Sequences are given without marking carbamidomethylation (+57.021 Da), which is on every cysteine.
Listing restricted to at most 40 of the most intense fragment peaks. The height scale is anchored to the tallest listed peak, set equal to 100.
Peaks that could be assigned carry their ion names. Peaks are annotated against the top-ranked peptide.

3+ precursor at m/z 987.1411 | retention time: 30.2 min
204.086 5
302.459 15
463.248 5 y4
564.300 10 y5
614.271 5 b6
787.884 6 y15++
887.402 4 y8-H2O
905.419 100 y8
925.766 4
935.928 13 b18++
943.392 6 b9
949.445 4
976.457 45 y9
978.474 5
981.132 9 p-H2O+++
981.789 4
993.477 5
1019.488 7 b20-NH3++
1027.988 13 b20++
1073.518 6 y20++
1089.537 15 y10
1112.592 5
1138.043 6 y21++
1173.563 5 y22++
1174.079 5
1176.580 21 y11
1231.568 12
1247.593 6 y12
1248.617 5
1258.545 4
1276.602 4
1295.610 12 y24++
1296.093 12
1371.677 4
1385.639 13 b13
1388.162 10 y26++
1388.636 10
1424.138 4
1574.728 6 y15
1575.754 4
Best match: IAGQEDAEEGKEKPTEASLAPEDTTQSK - near certain, 99%
Mods: none
Formula: C122H199N33O52
Cleavages seen: 14 of 27
Stretches of unproven order: I1-A2, G3-Q4, E5-D6, G10-K13, P14-E16, P21-D23, T25-K28

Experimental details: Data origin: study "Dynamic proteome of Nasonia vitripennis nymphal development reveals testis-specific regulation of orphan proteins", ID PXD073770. organism=Nasonia vitripennis. The digesting enzyme was trypsin. MS used: Q Exactive HF.